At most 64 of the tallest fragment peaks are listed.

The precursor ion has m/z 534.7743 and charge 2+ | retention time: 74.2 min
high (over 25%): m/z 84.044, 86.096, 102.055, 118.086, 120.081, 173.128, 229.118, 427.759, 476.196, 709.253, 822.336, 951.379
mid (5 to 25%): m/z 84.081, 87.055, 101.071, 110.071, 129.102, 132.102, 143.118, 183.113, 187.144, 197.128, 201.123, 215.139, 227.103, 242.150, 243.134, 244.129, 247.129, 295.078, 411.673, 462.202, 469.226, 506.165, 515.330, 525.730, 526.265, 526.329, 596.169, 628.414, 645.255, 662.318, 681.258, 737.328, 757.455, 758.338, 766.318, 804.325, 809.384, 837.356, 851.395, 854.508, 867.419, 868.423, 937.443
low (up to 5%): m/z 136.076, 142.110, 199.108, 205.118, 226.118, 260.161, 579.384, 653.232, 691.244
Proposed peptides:
1. SLDKSMFQL (99%)
Modifications: none
Formula: C47H77N11O15S
Precursor mass error: +1.8 ppm
Explained intensity: 43%
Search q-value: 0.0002
Taxon: Homo sapiens
Order not shown by the fragments: S1-L2, D3-M6
Marked peaks: Q-NH3 immonium = 84.044 | K-NH3 immonium = 84.081 | L/I immonium = 86.096 | Q immonium = 101.071 | F immonium = 120.081 | y1 = 132.102 | a2 = 173.128 | b2-H2O = 183.113 | b2 = 201.123 | y2-H2O = 242.150 | y2-NH3 = 243.134 | y2 = 260.161 | DKSM internal = 462.202 | b8 2+ = 469.226 | p-NH3 2+ = 526.265 | b6 = 662.318 | b7 = 809.384 | y7-NH3 = 851.395 | y7 = 868.423 | b8 = 937.443
Probably co-isolated: TLPELVQRL (2+), giving b2 = 215.139 | y4 = 515.330 | y5 = 628.414 | y6 = 757.455 | y7 = 854.508

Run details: The biological material was derived from Homo sapiens. Recorded for this sample: run type: fraction series; strain: SK-N-MC expressing HLA-A*02:01; material: cells; health: Ewing sarcoma; treatment: interferon gamma; dose: 100 IU/mL; time: 24 h; extract: HLA class I peptides (bb7.2 immunoprecipitation); fraction: 6. Undigested sample; no protease applied. Data were collected with HCD fragmentation on Orbitrap Fusion.